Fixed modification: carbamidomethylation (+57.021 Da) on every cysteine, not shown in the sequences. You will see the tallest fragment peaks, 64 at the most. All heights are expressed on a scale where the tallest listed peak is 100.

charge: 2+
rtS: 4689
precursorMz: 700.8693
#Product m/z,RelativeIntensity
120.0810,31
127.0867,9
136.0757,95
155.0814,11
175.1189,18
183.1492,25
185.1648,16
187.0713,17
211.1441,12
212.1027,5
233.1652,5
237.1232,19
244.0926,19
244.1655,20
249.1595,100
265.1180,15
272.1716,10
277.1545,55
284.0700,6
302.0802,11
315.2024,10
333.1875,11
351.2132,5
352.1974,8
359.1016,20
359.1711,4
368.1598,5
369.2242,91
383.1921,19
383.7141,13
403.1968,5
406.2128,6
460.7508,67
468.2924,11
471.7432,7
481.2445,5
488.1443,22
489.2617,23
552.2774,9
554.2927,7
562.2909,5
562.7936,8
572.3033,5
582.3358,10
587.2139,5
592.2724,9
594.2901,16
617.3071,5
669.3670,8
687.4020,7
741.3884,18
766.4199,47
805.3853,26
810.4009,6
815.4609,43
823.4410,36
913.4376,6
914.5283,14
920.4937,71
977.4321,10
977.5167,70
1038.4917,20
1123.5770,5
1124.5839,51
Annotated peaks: 175.1189 is y1, 272.1716 is y2, 369.2242 is y3, 468.2924 is y4, 582.3358 is y5, 669.3670 is y6, 766.4199 is y7, 383.7141 is y7 2+, 823.4410 is y8, 920.4937 is y9, 460.7508 is y9 2+, 977.5167 is y10, 489.2617 is y10 2+, 1124.5839 is y11, 562.7936 is y11 2+, 277.1545 is b2, 481.2445 is b4, 351.2132 is y3-H2O, 352.1974 is y3-NH3, 406.2128 is b3-H2O, 617.3071 is b6-H2O, 249.1595 is a2, 127.0867 is GP-CO internal, 155.0814 is GP internal, 212.1027 is GPG internal, 359.1711 is FGPG internal, 552.2774 is PGPSNV internal, 120.0810 is F immonium, 136.0757 is Y immonium
Interpretation: YLFGPGPSNVPPR
ID confidence: 99%
Modifications: none
Chemical formula: C66H97N17O17
Calculated monoisotopic mass: 1399.7248 Da
Precursor mass error: -0.6 ppm
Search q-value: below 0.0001
Measured neutral mass: 1399.724 Da
Residues whose order the peaks leave open: Y1-L2

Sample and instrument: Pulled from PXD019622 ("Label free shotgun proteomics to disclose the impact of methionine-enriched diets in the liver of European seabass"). This sample is of Dicentrarchus labrax origin. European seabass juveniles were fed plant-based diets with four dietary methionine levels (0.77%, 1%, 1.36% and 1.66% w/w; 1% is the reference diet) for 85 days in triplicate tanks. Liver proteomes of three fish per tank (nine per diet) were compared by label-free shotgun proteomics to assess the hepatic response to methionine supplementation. Conditions of this sample: material: liver; time: 85 days of feeding. The protease here was trypsin. Run on Q Exactive.